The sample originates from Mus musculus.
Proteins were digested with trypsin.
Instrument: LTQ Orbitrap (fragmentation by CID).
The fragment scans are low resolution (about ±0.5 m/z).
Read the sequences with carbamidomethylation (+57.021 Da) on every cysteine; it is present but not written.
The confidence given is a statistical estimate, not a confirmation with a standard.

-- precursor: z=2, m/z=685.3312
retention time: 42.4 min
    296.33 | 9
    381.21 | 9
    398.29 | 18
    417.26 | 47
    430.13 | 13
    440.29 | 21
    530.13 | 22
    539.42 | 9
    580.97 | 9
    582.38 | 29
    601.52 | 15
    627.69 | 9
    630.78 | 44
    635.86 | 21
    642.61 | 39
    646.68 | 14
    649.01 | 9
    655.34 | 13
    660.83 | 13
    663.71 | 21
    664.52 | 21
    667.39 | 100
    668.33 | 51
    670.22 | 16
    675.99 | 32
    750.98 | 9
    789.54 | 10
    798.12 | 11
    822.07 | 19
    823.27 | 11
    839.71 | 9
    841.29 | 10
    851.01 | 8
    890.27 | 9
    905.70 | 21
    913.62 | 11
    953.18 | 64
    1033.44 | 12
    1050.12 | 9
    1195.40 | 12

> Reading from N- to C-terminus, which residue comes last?
Arginine, written R.

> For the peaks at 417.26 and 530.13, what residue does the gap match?
Observed 112.87, residue mass 113.08, matched to leucine or isoleucine (L/I).

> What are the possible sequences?
[Carbamyl]-YICTTSAIQNR (confidence 0.90)

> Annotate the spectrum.
y3 (417.26) | y4 (530.13) | b4 (580.97) | y10(2+) (582.38) | y6-18 (670.22) | parent-18(2+) (675.99) | y7 (789.54) | y8 (890.27) | b8 (953.18) | y9-17 (1033.44) | b10 (1195.40)